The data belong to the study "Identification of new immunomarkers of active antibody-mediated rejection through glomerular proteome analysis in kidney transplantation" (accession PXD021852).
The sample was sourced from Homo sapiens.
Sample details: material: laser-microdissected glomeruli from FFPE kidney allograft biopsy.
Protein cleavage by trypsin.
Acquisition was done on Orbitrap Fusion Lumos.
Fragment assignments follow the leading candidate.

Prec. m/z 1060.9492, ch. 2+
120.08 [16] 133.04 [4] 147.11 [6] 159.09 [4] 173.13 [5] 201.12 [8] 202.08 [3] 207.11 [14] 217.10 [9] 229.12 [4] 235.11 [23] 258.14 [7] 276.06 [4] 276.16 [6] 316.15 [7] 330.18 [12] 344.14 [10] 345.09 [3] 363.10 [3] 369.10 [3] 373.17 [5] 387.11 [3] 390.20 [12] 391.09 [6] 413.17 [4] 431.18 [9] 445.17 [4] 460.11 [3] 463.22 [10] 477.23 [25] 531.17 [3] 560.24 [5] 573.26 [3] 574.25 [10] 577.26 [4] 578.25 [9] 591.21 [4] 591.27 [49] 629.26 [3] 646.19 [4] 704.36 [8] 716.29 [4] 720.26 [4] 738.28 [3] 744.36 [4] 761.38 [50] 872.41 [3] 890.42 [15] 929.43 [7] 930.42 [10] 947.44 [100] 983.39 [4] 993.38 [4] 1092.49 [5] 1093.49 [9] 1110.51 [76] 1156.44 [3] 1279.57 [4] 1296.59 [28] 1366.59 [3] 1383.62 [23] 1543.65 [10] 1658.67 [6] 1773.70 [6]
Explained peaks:
y1 +K	147.11
y2 +E	276.16
y3 +N	390.20
y4 +S	477.23
y5 +N	591.27
y6 +I	704.36
y7 +G	761.38
y8 +E	890.42
y9 +G	947.44
y10 +Y	1110.51
y11 +W	1296.59
y12 +S	1383.62
y13 +C(+57.02)	1543.65
y14 +D	1658.67
y15 +D	1773.70
b2 +FS	235.11
b4 +LD	463.22
b5 +D	578.25
b6 +C(+57.02)	738.28
y2-H2O	258.14
y3-NH3	373.17
y5-H2O	573.26
y5-NH3	574.25
y7-NH3	744.36
y8-H2O	872.41
y9-H2O	929.43
y9-NH3	930.42
y10-H2O	1092.49
y10-NH3	1093.49
y11-NH3	1279.57
y12-NH3	1366.59
b2-H2O	217.10
b3-H2O	330.18
b5-H2O	560.24
b6-H2O	720.26
b8-H2O	993.38
b9-H2O	1156.44
a2	207.11
int(SL-CO)	173.13
int(SL)	201.12
int(NS)	202.08
int(LD)	229.12
int(DC(+57.02))	276.06
int(SLD)	316.15
int(LDD)	344.14
int(DC(+57.02)S-H2O)	345.09
int(DC(+57.02)S)	363.10
int(DDC(+57.02))	391.09
int(SLDD)	431.18
int(NSNE)	445.17
imm(F)	120.08
imm(C(cam))	133.04
imm(W)	159.09
Assignment: FSLDDC(+57.02)SWYGEGINSNEK
How sure: confident, 99%
Monoisotopic mass: 2119.8793 Da | Mass error: +2.1 ppm | Bonds covered: 16 of 17 | Protein: Keratin, type I cytoskeletal 39 (KRT39, Q6A163) | Species: Homo sapiens | Measured neutral mass: 2119.884 Da | Order not shown by the fragments: F1-S2